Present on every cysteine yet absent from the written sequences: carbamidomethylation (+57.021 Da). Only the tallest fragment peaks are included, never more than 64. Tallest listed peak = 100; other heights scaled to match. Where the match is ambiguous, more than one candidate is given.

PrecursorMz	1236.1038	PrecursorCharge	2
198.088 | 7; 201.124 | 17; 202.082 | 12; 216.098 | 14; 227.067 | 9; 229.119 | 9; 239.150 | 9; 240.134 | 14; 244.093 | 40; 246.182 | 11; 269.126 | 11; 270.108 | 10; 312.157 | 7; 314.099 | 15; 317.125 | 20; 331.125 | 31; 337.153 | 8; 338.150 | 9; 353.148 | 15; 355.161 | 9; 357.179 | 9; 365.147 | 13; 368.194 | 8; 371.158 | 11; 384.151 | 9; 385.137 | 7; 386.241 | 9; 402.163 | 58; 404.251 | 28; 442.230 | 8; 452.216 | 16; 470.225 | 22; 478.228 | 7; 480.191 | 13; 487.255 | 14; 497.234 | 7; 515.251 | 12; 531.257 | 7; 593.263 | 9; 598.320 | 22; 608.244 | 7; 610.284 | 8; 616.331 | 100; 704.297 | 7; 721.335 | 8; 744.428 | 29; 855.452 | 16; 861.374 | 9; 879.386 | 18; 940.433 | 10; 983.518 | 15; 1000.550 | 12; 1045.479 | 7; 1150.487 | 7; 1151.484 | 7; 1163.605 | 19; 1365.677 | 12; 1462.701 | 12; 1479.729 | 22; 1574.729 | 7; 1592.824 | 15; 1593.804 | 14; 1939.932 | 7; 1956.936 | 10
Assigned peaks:
mz,ion
246.182,y2 +VK
404.251,y4 +GT
616.331,y6 +PD
744.428,y7 +K
1000.550,y9 +QQ
1163.605,y10 +Y
1365.677,y11 +W(+15.99)
1479.729,y12 +N
1592.824,y13 +L
1956.936,y16 +SNY
402.163,b4
515.251,b5 +I
879.386,b8 +SNY
386.241,y4-18
598.320,y6-18
855.452,y8-17
983.518,y9-17
1462.701,y12-17
1939.932,y16-17
269.126,b3-18
270.108,b3-17
384.151,b4-18
385.137,b4-17
497.234,b5-18
861.374,b8-18
487.255,a5
198.088,internal-SQ-18
201.124,internal-IS
202.082,internal-SN
216.098,internal-SQ
229.119,internal-DI
244.093,internal-QD
317.125,internal-NW(+15.99)
331.125,internal-SQD
357.179,internal-QDI
365.147,internal-SNY
371.158,internal-PDGT
470.225,internal-PDGTV
478.228,internal-ISNY
480.191,internal-NW(+15.99)Y
608.244,internal-NW(+15.99)YQ
Hits: {"ASQDISNYLNW(+15.99)YQQKPDGTVK": 0.90}
Mods: oxidation on W11; Formula: C109H163N29O37; Monoisotopic mass: 2470.1765 Da; Backbone bonds with an ion: 11 of 20; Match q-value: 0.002; Observed mass: 2470.193 Da; Order not shown by the fragments: A1-D4, S6-Y8, P16-D17, G18-T19, V20-K21

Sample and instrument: Peptides were generated by digestion with trypsin. For these measurements the instrument was Q Exactive and fragmentation was done by HCD.